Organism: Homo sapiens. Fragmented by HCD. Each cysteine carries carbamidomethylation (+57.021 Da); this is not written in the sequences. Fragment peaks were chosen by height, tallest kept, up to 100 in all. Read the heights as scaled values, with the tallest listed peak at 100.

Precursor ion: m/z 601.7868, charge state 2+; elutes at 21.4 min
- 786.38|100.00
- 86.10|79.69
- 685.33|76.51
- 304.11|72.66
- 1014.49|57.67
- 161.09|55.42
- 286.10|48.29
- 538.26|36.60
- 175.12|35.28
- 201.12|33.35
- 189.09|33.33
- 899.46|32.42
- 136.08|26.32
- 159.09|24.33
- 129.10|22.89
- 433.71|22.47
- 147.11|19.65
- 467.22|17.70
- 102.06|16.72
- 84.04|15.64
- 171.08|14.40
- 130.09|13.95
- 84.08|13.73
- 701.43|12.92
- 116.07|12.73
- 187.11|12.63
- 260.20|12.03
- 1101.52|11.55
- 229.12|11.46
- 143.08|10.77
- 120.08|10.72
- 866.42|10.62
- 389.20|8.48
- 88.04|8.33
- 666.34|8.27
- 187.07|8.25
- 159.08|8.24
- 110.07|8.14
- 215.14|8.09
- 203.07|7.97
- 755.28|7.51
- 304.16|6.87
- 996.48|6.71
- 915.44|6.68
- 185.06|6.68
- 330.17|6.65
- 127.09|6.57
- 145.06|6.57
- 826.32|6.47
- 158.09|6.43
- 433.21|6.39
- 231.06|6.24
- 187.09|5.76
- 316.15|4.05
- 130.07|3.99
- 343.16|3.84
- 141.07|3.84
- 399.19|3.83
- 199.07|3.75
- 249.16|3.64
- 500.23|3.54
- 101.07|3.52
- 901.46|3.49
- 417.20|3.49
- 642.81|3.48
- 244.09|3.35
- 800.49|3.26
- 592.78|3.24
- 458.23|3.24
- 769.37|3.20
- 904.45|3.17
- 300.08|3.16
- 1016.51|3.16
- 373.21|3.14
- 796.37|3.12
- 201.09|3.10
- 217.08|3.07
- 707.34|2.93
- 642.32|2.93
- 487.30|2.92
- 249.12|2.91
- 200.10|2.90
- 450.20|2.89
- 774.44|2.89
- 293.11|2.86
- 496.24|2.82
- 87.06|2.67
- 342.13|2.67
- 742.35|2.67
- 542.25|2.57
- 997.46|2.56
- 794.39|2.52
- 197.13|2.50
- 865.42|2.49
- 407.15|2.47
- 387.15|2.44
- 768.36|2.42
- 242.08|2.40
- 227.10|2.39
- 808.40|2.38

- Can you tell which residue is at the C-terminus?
  Arginine (R).

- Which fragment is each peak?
  y1+ +R (175.12), y2+ +E (304.16), y3+ +Y (467.22), y4+ +A (538.26), y5+ +F (685.33), y6+ +T (786.38), y7+ +L (899.46), y8+ +D (1014.49), y9+ +S (1101.52), b2+ +TS (189.09), b3+ +D (304.11), b4+ +L (417.20), y1-NH3+ (158.09), y3-NH3+ (450.20), y8-H2O+ (996.48), y8-NH3+ (997.46), y9-H2O++ (542.25), b2-H2O+ (171.08), b3-H2O+ (286.10), b4-H2O+ (399.19), b5-H2O+ (500.23), a2+ (161.09), a4+ (389.20), p-H2O++ (592.78), internal SD-H2O (185.06), internal LT-H2O (197.13), internal DL-CO (201.12), internal SD (203.07), internal LT (215.14), internal DL (229.12), internal TF (249.12), internal YE (293.11), internal SDL (316.15), internal DLT (330.17), imm(E-H2O) (84.04), imm(L/I) (86.10), imm(D) (88.04), imm(E) (102.06), imm(F) (120.08), imm(Y) (136.08)

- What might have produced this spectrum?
  1. TSDLTFAYER (0.99)